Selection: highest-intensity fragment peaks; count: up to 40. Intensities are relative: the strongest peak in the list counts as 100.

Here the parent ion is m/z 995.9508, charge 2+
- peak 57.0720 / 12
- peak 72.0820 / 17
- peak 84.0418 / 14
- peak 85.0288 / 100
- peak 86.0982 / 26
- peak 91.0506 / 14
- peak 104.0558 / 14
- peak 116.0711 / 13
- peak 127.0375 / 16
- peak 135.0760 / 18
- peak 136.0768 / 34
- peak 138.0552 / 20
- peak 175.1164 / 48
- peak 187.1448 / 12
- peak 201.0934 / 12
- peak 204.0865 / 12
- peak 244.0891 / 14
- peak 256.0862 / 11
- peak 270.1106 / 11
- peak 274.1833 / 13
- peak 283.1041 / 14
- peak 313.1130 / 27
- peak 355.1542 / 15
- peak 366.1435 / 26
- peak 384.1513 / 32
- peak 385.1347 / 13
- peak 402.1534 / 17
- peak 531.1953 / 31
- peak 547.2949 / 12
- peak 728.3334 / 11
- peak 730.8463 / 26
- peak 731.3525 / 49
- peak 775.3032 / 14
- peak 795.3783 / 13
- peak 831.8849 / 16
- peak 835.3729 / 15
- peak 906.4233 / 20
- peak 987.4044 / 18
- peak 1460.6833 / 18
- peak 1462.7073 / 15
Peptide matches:
  ENSAEPEQSLAC[Carbamidomethyl]QC[Carbamidomethyl]LVR	90%
Modifications: carbamidomethylation on C12 and carbamidomethylation on C14 | Molecular formula: C79H131N25O31S2 | Theoretical neutral mass: 1989.8884 Da | Precursor error: -0.7 ppm | Explained intensity: 43% | Cleavages seen: 8 of 16 | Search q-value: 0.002 | Measured neutral mass: 1989.887 Da | Stretches of unproven order: E1-N2, S3-A4, P6-L10, C12-Q13, C14-L15
Explained peaks: V immonium = 72.0820; L/I immonium = 86.0982; y(1) = 175.1164; b(2) = 244.0891; y(2) = 274.1833; b(3)-H2O = 313.1130; internal PEQ = 355.1542; b(4)-H2O = 384.1513; b(4)-NH3 = 385.1347; b(4) = 402.1534; b(5) = 531.1953; y(4) = 547.2949; y(12) 2+ = 730.8463; y(13) 2+ = 795.3783; y(6) = 835.3729; y(7) = 906.4233; y(12) = 1460.6833

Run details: Taxonomy: Capra hircus. Recorded for this sample: strain: Murciano-Granadina; material: mature milk whey; time: full lactation; method: reversed-phase LC-MS/MS, positive mode, Q-TOF. Protease: trypsin.